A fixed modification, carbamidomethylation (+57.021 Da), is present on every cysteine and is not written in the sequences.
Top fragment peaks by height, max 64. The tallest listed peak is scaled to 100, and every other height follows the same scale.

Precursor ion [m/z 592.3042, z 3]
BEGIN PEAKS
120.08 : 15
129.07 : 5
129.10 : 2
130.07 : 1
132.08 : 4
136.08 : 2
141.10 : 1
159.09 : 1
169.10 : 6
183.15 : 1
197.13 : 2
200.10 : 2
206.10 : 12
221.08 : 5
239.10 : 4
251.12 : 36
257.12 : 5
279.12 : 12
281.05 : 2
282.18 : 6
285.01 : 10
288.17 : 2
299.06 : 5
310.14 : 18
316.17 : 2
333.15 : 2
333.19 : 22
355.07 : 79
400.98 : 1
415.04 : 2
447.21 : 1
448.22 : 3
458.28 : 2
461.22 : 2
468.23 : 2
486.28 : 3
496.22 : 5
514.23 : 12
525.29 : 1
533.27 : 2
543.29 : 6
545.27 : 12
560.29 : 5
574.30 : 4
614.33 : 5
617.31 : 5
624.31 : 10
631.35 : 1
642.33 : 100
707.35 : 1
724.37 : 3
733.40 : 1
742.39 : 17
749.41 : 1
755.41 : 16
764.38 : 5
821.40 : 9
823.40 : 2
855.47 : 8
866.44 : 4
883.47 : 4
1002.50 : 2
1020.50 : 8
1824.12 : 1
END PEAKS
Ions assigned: 120.08 Imm-F, 129.07 GA internal, 129.10 y(1)-H2O, 141.10 PA-CO internal, 159.09 Imm-W, 169.10 PA internal, 200.10 AQ internal, 251.12 a(2), 257.12 GAQ internal, 279.12 b(2), 282.18 PAL internal, 310.14 PPD internal, 316.17 y(2)-NH3, 333.15 GFGA internal, 333.19 y(2), 447.21 b(4), 448.22 y(3), 496.22 PPDW internal, 543.29 PALGFG internal, 545.27 y(4), 560.29 b(5), 617.31 b(6), 624.31 y(5)-H2O, 642.33 y(5), 755.41 y(6), 764.38 b(7), 821.40 b(8), 866.44 y(7)-NH3, 883.47 y(7), 1020.50 b(10)
Top hit: MFPALGFGAQLPPDWK, probability 0.99
Elemental formula: C86H123N19O20S | Error: -0.3 ppm | Share of listed intensity explained: 62% | Bonds covered: 12 of 15 | Measured neutral mass: 1773.891 Da | Order not shown by the fragments: M1-F2, P3-A4, W15-K16

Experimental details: Origin (species): Homo sapiens. Cleaved with trypsin. Acquired with HCD fragmentation.